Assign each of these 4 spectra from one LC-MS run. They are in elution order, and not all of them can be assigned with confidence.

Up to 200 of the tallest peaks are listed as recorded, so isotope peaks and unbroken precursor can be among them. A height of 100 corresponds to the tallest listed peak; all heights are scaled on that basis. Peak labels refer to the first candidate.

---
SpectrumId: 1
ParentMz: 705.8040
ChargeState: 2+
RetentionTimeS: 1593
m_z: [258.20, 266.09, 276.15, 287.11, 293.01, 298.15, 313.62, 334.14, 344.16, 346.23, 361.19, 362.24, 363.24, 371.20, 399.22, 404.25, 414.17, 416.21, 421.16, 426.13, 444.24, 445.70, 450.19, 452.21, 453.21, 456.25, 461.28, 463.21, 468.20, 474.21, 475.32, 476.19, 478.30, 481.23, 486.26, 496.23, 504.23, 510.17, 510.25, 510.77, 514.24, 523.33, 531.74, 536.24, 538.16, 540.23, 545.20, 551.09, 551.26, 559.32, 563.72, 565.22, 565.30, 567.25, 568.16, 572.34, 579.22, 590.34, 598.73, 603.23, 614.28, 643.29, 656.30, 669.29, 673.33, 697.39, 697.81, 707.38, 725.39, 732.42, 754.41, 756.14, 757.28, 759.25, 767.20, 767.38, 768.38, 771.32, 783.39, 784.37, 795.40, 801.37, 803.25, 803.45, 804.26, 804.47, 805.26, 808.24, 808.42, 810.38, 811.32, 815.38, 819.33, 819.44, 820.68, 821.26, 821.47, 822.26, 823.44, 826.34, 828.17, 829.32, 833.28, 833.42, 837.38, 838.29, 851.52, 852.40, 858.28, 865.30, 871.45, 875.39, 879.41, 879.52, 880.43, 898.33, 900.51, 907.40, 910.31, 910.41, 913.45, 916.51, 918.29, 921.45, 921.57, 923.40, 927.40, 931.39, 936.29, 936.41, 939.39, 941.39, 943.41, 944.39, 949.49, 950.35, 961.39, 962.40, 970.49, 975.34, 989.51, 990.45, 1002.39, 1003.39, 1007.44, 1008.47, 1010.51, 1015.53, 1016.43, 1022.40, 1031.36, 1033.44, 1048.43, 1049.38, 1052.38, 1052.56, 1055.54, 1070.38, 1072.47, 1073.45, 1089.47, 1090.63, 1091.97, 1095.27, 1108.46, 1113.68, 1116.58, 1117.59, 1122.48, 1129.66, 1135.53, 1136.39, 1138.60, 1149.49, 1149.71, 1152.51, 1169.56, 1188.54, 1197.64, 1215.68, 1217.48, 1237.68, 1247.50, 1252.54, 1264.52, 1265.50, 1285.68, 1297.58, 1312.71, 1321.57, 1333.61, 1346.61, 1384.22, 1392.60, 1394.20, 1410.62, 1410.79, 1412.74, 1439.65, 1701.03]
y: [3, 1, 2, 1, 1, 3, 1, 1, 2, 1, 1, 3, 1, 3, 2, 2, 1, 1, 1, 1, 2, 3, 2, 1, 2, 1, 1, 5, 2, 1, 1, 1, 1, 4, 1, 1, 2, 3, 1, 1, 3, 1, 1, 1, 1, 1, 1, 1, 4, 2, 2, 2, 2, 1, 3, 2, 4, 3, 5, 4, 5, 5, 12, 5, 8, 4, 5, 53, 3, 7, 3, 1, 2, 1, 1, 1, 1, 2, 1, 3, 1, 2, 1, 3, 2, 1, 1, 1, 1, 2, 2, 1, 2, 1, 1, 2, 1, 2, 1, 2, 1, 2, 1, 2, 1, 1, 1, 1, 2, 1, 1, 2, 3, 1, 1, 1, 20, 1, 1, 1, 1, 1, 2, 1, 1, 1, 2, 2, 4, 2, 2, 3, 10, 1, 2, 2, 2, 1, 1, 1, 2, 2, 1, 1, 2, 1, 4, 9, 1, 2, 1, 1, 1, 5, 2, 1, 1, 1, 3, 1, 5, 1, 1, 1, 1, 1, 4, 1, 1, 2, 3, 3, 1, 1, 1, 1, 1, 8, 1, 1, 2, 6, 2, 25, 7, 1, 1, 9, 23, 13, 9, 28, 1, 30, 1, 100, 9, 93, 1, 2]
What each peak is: 362.24 y3; 475.32 y4; 590.34 y5; 808.42 y7; 1089.47 y9; 1252.54 y10; 450.19 b4; 821.26 b7; 936.29 b8; 1049.38 b9; 1136.39 b10; 1264.52 b11; 572.34 y5-H2O; 943.41 y8-H2O; 944.39 y8-NH3; 1072.47 y9-NH3; 536.24 y9-H2O²⁺; 1188.54 y10-CH4SO; 803.25 b7-H2O; 804.26 b7-NH3; 918.29 b8-H2O; 1031.36 b9-H2O; 1247.50 b11-NH3; 363.24 y3 iso1; 805.26 b7-NH3 iso1; 822.26 b7 iso1
Sequences that fit:
1. SAYQEAM(+15.99)DISKK and an aluminium ion in place of three protons (+23.958 Da), position not fixed by the fragments [40%]
Observed mass: 1409.593 Da

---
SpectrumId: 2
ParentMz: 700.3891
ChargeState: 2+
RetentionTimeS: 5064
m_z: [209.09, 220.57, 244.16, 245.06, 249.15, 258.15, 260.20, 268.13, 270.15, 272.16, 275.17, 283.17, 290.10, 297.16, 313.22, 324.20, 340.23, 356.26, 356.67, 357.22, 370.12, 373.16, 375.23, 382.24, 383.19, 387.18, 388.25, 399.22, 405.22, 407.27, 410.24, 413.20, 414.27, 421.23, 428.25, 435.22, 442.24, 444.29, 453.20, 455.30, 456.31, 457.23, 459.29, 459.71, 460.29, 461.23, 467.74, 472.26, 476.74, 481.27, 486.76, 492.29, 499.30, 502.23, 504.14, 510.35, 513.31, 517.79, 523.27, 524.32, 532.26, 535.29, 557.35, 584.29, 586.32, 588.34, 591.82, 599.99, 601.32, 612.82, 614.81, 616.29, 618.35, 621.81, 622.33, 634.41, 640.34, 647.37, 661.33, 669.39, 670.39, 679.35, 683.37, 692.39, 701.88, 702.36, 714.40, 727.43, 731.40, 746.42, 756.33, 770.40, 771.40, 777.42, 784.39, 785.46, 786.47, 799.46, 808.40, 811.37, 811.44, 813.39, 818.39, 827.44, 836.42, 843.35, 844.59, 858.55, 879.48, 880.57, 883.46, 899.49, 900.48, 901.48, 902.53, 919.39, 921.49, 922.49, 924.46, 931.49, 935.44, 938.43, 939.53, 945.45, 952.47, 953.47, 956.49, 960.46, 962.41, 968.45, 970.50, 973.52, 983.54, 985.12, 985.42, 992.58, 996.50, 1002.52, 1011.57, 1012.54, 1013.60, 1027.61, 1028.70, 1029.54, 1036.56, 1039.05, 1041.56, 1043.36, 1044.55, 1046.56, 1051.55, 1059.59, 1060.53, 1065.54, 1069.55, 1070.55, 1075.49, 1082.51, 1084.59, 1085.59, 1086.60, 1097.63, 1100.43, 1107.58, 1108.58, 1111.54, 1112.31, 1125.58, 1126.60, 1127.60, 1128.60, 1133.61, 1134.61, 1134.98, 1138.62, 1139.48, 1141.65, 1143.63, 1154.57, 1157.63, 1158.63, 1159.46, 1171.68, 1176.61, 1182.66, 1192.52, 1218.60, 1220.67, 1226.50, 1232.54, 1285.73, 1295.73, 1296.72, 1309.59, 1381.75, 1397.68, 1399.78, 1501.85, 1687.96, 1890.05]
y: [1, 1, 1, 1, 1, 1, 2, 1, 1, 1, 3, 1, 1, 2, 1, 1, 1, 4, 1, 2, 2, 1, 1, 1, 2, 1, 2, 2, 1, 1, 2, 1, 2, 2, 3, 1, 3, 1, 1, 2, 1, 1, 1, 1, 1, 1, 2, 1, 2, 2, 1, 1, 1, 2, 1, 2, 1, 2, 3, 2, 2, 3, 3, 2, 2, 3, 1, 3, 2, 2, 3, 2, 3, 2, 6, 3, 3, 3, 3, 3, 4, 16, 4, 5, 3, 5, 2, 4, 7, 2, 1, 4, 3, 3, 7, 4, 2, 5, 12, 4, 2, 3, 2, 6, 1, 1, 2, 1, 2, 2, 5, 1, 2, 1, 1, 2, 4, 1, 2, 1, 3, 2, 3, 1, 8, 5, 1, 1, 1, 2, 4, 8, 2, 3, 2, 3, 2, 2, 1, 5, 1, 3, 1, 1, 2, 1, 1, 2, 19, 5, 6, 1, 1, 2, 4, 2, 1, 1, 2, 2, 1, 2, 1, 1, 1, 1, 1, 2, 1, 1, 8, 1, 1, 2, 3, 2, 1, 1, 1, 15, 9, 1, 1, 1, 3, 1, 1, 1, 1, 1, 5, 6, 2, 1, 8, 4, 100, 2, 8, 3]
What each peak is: 275.17 y2; 388.25 y3; 459.29 y4; 588.34 y5; 731.40 y6; 973.52 y8; 1044.55 y9; 1157.63 y10; 1285.73 y11; 669.39 b6; 1012.54 b9; 258.15 y2-NH3; 827.44 y7-NH3; 956.49 y8-NH3; 410.24 b4-NH3; 924.46 b8-NH3; 1399.78 precursor; 460.29 y4 iso1; 1158.63 y10 iso1
Sequences that fit:
1. NKLAELE(+14.02)EALQK [85%]
2. NKLAELEE(+14.02)ALQK [5%]
Positional isomers that this scan does not fully resolve.
Calculated mass: 1398.7718 Da
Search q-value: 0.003
Observed mass: 1398.764 Da

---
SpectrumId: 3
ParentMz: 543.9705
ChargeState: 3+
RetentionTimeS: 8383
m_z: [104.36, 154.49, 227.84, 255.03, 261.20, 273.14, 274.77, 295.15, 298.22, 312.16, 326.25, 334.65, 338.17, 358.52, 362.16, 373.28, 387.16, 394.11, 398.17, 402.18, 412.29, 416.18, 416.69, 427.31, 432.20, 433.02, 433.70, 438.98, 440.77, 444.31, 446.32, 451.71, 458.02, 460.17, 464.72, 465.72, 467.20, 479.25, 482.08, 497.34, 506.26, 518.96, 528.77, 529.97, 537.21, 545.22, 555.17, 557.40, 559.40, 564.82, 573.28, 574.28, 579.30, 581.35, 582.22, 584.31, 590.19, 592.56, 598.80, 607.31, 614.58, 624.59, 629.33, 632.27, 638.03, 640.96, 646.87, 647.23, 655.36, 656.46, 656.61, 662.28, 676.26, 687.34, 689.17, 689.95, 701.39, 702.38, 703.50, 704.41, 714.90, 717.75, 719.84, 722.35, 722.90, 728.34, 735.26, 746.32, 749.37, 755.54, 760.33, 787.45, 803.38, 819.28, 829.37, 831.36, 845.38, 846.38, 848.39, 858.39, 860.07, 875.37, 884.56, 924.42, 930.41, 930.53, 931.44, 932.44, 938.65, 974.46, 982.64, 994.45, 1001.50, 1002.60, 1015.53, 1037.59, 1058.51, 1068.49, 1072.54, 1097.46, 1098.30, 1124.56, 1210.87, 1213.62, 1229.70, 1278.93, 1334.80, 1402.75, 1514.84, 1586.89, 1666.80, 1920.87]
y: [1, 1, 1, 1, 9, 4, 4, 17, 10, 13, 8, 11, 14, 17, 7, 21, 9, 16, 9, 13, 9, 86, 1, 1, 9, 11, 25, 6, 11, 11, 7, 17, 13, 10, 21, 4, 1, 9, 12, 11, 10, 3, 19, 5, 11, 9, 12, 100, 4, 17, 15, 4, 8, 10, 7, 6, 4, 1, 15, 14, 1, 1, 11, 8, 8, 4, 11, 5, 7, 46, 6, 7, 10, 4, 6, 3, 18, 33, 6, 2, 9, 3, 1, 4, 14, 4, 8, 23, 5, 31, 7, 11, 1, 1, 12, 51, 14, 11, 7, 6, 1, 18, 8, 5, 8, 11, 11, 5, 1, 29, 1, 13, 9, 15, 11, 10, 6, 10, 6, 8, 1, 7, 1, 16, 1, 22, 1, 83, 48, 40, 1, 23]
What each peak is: 373.28 y3; 444.31 y4; 557.40 y5; 656.46 y6; 755.54 y7; 1037.59 y9; 875.37 b8; 974.46 b9; 629.33 b12²⁺; 714.90 y13-NH3²⁺; 728.34 b7-H2O
Sequences that fit:
1. ALTGHLEEVVLALLK, carrying an aluminium ion in place of three protons (+23.958 Da) at an undetermined site [40%]
Observed mass: 1628.890 Da

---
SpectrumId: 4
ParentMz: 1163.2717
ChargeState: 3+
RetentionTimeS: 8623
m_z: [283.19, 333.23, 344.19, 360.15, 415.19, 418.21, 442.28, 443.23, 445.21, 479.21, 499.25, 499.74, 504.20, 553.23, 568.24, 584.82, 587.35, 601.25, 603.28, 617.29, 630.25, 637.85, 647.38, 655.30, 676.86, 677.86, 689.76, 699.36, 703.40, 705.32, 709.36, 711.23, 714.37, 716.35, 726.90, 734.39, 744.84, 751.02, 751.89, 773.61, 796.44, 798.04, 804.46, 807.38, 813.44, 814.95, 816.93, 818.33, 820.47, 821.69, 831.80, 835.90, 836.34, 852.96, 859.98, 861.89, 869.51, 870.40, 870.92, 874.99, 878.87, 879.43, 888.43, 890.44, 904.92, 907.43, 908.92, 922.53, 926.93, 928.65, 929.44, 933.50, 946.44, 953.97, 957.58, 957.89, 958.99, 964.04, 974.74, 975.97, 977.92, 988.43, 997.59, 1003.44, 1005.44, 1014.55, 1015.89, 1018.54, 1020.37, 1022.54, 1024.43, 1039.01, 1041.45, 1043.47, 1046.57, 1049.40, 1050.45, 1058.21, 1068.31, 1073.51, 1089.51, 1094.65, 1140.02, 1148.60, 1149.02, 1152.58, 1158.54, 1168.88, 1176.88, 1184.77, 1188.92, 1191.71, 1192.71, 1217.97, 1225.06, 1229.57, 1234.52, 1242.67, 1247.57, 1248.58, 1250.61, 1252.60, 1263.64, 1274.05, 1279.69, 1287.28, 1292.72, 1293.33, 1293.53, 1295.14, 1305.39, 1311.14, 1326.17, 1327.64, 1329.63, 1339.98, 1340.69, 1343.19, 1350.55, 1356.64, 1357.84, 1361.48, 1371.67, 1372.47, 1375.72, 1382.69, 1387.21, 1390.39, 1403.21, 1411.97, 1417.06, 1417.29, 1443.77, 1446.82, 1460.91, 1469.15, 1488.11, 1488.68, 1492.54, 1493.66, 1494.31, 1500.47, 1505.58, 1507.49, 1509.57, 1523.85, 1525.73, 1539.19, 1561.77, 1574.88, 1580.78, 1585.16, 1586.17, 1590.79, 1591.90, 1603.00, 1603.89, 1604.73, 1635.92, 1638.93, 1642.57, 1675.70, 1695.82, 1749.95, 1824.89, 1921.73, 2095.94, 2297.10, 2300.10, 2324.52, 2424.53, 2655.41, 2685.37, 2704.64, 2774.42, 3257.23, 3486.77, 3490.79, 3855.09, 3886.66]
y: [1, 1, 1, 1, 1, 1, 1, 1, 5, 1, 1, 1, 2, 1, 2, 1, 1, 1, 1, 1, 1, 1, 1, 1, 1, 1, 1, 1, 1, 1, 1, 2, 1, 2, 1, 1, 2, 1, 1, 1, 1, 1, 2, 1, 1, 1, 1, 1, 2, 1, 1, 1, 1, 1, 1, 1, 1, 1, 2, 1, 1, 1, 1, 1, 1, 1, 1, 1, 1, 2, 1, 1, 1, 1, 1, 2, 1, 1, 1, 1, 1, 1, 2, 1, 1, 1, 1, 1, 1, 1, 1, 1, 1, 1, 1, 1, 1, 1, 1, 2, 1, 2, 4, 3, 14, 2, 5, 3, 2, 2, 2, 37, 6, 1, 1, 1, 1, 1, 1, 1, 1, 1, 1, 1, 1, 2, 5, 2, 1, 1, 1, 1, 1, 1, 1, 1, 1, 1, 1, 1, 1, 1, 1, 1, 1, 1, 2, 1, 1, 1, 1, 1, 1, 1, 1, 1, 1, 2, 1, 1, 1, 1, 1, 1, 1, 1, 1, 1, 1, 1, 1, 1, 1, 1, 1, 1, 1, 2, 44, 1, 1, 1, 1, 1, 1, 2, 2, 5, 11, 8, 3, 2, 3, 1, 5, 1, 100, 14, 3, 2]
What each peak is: 997.59 y9; 1094.65 y10; 1191.71 y11; 1635.92 y15; 874.99 y16²⁺; 1242.67 y22²⁺; 2685.37 y24; 1343.19 y24²⁺; 504.20 b4; 603.28 b5; 716.35 b6; 870.40 b15²⁺; 926.93 b16²⁺; 2297.10 b20; 1149.02 b20²⁺; 587.35 y11-H2O²⁺; 861.89 b15-NH3²⁺; 1089.51 b19-H2O²⁺; 1140.02 b20-H2O²⁺; 344.19 int(PVF); 415.19 int(WEV); 445.21 int(PM(+15.99)VT); 1192.71 y11 iso1
Sequences that fit:
1. STWEVISNSEDFKN(+0.98)TIPM(+15.99)VTPPPPPVFSLLK [40%]
2. STWEVISN(+0.98)SEDFKNTIPM(+15.99)VTPPPPPVFSLLK [20%]
Positional isomers that this scan does not fully resolve.
Observed mass: 3486.793 Da

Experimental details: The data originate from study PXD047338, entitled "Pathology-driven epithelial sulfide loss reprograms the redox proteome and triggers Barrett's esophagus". Organism(s): Homo sapiens. Recorded for this sample: material: esophageal biopsy. The proteins were cleaved with trypsin. Recorded on timsTOF Pro 2.